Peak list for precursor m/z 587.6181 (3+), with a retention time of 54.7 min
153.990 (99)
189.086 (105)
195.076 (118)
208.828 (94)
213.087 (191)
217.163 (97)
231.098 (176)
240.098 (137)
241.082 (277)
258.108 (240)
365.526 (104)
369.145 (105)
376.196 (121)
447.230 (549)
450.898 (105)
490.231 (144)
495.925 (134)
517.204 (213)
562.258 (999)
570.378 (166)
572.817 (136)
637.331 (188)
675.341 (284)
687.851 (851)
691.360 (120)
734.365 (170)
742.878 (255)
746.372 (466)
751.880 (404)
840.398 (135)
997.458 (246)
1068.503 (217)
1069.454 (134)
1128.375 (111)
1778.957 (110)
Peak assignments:
376.196,y3
447.230,y4
562.258,y5
675.341,y6
746.372,y7
637.331,y11 2+
687.851,y12 2+
751.880,y13 2+
742.878,y13-H2O 2+
241.082,b2-H2O
369.145,b3-H2O
997.458,b8-H2O
1068.503,b9-H2O
231.098,a2
240.098,int EQ-H2O
258.108,int EQ
Top candidate: EEQTERLEALDANSR (99%)
Chemical formula: C70H117N23O30
Calculated mass: 1759.8337 Da
Precursor mass error: -0.7 ppm
Matched intensity: 69%
Bonds covered: 8 of 14
Organism: Mus musculus
Precursor neutral mass: 1759.832 Da
Residues the ladder does not order: E5-E8, N13-R15

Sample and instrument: The specimen is from Mus musculus. Proteolysis: trypsin. Instrument and fragmentation method: Orbitrap Exploris 480, HCD.